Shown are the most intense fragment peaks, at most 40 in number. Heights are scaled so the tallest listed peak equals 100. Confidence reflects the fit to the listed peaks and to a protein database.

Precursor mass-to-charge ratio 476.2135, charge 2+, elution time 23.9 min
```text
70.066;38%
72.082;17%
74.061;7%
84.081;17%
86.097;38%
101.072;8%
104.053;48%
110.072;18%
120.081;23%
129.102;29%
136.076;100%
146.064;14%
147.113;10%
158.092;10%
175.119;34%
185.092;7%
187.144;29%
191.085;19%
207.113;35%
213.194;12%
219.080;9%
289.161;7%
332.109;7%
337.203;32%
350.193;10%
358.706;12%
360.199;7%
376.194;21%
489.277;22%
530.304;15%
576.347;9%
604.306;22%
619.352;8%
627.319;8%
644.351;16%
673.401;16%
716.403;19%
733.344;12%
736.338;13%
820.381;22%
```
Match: MSEDLSGGR
Confidence: 0.99
Formula: C36H62N12O16S
Precursor mass error: -0.3 ppm
Intensity explained: 34%
Backbone bonds with an ion: 7 of 8
Protein match: Actin-related protein 3 (DPMN_061012, A0A9D4C722)
Residues: 349-357
Protein's organism: Dreissena polymorpha
Ion assignments:
M immonium: 104.053
L/I immonium: 86.097
y1: 175.119
y5: 489.277
y6: 604.306
y8: 820.381
y4: 376.194
a2: 191.085
y7: 733.344
y1-NH3: 158.092
b2: 219.080
y3: 289.161
SED internal: 332.109

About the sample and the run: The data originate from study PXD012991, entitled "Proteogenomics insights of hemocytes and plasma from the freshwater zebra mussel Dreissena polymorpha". The sample was prepared from Dreissena polymorpha. The protease used was trypsin. The experiment used Q Exactive as its mass spectrometer.